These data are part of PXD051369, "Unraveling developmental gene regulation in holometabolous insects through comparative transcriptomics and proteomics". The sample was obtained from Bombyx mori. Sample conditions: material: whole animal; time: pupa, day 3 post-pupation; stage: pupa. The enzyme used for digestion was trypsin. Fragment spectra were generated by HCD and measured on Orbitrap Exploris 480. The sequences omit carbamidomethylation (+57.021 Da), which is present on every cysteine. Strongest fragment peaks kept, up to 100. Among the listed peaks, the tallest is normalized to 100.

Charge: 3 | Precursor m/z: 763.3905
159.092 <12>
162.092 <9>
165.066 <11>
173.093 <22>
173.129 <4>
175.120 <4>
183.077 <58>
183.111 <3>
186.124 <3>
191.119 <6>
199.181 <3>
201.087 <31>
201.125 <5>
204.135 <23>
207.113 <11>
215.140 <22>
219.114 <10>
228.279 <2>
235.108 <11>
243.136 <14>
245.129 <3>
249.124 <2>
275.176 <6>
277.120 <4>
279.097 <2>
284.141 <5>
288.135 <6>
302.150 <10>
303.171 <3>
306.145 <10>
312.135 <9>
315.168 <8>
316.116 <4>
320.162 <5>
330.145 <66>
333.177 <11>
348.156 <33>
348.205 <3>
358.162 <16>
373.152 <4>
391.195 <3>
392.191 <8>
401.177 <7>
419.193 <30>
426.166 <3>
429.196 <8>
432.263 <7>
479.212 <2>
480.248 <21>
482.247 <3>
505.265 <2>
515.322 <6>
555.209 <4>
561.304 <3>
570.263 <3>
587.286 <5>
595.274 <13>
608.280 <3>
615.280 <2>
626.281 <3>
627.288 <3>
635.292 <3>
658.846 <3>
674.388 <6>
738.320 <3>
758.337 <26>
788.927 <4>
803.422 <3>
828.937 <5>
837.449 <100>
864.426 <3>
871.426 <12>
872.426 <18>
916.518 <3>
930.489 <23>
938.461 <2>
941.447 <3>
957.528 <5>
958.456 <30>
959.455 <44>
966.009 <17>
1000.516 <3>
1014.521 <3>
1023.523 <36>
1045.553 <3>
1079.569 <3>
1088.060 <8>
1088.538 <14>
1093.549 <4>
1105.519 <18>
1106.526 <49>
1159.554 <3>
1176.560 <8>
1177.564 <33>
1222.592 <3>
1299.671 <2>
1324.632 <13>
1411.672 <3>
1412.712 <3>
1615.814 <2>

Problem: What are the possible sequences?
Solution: LEDAWPFIRDEIEIEIGSR
Chance of being right: 99%

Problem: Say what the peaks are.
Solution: immonium W at 159.092; y1 at 175.120; a2 at 215.140; b2 at 243.136; y2-NH3 at 245.129; y3-NH3 at 302.150; int(EDA) at 316.116; b3 at 358.162; int(DAW) at 373.152; int(RDE) at 401.177; b4 at 429.196; y4 at 432.263; y5 at 561.304; a5 at 587.286; b5 at 615.280; y11++ at 658.846; y6 at 674.388; y13++ at 788.927; y7 at 803.422; y14-NH3++ at 828.937; y14++ at 837.449; b14++ at 864.426; y8 at 916.518; y15++ at 930.489; y16++ at 966.009; y17-H2O++ at 1014.521; y17++ at 1023.523; y9 at 1045.553; y18++ at 1088.060; y11-NH3 at 1299.671

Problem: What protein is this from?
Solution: Uncharacterized protein (101736728, A0A8R1WNA2), residues 31 to 49.

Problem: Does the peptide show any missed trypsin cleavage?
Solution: 1, namely after R9.

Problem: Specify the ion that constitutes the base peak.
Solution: m/z 837.449 represents y14++, namely the last 14 residues (PFIRDEIEIEIGSR), charge 2+.